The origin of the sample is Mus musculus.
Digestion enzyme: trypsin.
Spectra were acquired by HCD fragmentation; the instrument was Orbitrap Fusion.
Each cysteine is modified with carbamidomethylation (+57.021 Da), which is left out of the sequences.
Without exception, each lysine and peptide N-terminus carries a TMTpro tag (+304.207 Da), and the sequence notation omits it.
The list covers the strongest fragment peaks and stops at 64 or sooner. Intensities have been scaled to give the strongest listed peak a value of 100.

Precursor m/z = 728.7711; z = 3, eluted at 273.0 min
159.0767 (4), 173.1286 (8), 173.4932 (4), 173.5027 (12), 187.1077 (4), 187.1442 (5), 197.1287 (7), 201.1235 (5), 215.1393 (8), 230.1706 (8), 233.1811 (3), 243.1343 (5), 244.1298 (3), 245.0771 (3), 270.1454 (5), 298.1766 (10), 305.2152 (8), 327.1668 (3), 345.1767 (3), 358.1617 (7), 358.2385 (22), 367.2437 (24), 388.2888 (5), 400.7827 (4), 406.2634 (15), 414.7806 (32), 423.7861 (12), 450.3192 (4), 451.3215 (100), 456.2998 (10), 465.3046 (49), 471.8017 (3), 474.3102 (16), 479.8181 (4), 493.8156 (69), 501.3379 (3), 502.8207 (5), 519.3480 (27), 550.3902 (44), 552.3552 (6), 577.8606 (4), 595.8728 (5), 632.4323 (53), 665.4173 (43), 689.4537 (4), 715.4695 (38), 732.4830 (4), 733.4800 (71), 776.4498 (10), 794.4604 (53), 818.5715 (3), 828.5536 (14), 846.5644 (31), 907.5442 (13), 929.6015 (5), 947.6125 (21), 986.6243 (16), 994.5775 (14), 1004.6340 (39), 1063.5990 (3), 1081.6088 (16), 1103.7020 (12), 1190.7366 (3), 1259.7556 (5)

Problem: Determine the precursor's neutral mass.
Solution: Result 2183.291 Da; calc: (m/z − 1.00728) × 3.

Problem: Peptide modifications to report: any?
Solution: No modification to report.

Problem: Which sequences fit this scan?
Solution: TILTLTGVSSLEDVK
Probability: 99%

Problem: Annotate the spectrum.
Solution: 451.3215 is y1, 550.3902 is y2, 665.4173 is y3, 794.4604 is y4, 907.5442 is y5, 994.5775 is y6, 1081.6088 is y7, 406.2634 is b1, 519.3480 is b2, 632.4323 is b3, 733.4800 is b4, 846.5644 is b5, 947.6125 is b6, 1004.6340 is b7, 1103.7020 is b8, 1190.7366 is b9, 776.4498 is y4-H2O, 1063.5990 is y7-H2O, 501.3379 is b2-H2O, 715.4695 is b4-H2O, 828.5536 is b5-H2O, 929.6015 is b6-H2O, 986.6243 is b7-H2O, 1259.7556 is b10-H2O, 818.5715 is a5, 159.0767 is int(TG), 173.1286 is int(SL-CO), 187.1077 is int(VS), 187.1442 is int(LT-CO), 197.1287 is int(LT-H2O), 201.1235 is int(SL), 215.1393 is int(LT), 243.1343 is int(LE), 244.1298 is int(GVS), 245.0771 is int(ED), 345.1767 is int(TGVS), 358.1617 is int(LED), 305.2152 is intact tag

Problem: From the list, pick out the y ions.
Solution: y1, y2, y3, y4, y5, y6 and y7.

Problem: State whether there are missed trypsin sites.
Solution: Zero.